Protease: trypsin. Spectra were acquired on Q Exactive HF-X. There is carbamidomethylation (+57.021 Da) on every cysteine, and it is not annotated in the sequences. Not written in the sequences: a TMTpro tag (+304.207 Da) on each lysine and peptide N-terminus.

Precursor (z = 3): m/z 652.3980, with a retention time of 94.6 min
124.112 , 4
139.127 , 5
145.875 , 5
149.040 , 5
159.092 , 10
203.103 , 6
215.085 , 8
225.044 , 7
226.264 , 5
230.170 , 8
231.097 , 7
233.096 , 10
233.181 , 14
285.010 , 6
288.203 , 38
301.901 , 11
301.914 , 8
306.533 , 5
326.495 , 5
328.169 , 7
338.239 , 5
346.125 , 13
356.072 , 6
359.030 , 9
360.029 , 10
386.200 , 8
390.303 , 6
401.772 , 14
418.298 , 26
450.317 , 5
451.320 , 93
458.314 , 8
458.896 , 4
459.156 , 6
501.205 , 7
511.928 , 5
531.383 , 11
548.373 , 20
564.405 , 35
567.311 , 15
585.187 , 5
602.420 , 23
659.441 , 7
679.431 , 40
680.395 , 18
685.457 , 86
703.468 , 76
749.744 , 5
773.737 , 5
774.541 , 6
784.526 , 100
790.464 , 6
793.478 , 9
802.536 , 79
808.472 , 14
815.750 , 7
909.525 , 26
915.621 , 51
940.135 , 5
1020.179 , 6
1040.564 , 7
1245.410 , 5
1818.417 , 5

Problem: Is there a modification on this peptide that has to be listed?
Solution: No, none to report.

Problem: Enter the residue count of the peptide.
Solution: Residue count: 12.

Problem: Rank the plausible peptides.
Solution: IIATVLMTEDIK
Confidence in the match: confident, 99%
Other candidates: none found

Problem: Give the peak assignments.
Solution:
y1 451.320
y2 564.405
y3 679.431
y4 808.472
y5 909.525
y6 1040.564
b1 418.298
b2 531.383
b3 602.420
b4 703.468
b5 802.536
b6 915.621
y4-H2O 790.464
b4-H2O 685.457
b5-H2O 784.526
a1 390.303
a5 774.541
internal-TE-CO 203.103
internal-MT-H2O 215.085
internal-TE 231.097
internal-MT 233.096
internal-TED 346.125